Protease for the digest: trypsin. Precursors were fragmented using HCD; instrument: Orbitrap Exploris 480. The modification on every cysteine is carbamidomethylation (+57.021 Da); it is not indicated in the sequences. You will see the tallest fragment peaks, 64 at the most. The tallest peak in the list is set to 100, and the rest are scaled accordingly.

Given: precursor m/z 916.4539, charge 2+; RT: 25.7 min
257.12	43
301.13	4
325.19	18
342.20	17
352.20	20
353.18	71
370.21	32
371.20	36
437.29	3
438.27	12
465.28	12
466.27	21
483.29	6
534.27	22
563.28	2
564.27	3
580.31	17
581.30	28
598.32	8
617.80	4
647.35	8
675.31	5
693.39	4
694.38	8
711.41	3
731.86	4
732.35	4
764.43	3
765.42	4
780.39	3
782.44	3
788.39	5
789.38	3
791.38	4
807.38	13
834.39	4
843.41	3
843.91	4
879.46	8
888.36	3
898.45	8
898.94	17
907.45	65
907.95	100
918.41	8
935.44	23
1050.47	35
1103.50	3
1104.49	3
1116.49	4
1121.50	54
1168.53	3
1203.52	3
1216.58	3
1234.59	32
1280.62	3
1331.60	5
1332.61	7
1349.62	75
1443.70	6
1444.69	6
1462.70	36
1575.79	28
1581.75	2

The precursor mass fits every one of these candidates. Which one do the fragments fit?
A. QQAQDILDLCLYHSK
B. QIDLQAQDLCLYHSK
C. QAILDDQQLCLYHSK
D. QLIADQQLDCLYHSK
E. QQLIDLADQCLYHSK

The answer is QQLIDLADQCLYHSK, option E.

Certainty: 99%
Annotated peaks: b2 257.12, int YH 301.13, int LID 342.20, b3-H2O 352.20, b3-NH3 353.18, b3 370.21, y3 371.20, b4-H2O 465.28, b4-NH3 466.27, b4 483.29, y4 534.27, b5-H2O 580.31, b5-NH3 581.30, b5 598.32, y10 2+ 617.80, y5 647.35, y11 2+ 675.31, b6-H2O 693.39, b6-NH3 694.38, y12 2+ 731.86, y12 2+ isotope 732.35, b7-H2O 764.43, b7-NH3 765.42, b7 782.44, y13 2+ 788.39, b13-NH3 2+ 791.38, y6 807.38, b14-H2O 2+ 834.39, b14 2+ 843.41, y14-NH3 2+ 843.91, b8-H2O 879.46, p-H2O 2+ 907.45, p-NH3 2+ 907.95, y7-NH3 918.41, y7 935.44, y8 1050.47, y9-H2O 1103.50, y9-H2O isotope 1104.49, y9 1121.50, b10-NH3 1168.53, y10-H2O 1216.58, y10 1234.59, b11-H2O 1280.62, y11-H2O 1331.60, y11-H2O isotope 1332.61, y11 1349.62, b12-H2O 1443.70, b12-NH3 1444.69, y12 1462.70, y13 1575.79, b13-NH3 1581.75